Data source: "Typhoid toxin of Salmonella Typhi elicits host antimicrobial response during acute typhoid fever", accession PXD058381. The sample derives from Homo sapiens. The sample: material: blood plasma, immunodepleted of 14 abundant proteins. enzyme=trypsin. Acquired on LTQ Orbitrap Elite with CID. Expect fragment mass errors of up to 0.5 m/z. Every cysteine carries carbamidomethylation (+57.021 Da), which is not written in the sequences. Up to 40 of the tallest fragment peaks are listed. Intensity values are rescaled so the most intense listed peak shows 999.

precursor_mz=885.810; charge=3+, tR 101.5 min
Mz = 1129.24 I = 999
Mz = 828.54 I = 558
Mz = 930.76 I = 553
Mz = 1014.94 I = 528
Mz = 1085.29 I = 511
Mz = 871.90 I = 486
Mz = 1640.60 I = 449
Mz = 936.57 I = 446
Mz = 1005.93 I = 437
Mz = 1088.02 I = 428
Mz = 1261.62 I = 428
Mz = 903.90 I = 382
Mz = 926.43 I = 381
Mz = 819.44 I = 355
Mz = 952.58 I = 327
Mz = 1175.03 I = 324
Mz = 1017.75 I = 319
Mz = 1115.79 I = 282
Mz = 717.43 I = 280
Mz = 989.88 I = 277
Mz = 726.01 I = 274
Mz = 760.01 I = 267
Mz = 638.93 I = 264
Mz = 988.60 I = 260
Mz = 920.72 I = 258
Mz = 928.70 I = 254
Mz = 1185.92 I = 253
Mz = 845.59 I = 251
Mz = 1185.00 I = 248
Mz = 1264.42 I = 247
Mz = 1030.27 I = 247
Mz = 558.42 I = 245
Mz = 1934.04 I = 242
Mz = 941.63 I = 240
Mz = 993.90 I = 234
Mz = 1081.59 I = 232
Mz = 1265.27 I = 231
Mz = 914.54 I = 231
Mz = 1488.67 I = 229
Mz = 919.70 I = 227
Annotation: 952.58 = y8, 726.01 = y13++, 1014.94 = y18++, 1129.24 = y20++, 1185.92 = y21++, 828.54 = y22+++, 638.93 = b12++, 1017.75 = b19++
Ranked matches:
- ATLLDIYKTGEAVAEKDSEITFIK, probability 90%
Modifications: none
Formula: C120H195N27O40
Calculated monoisotopic mass: 2654.4055 Da
Bonds covered: 8 of 23
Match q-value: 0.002
Measured neutral mass: 2654.408 Da
Residues whose order the peaks leave open: A1-T2, D5-I6, Y7-E11, V13-K16, D17-E19, I20-K24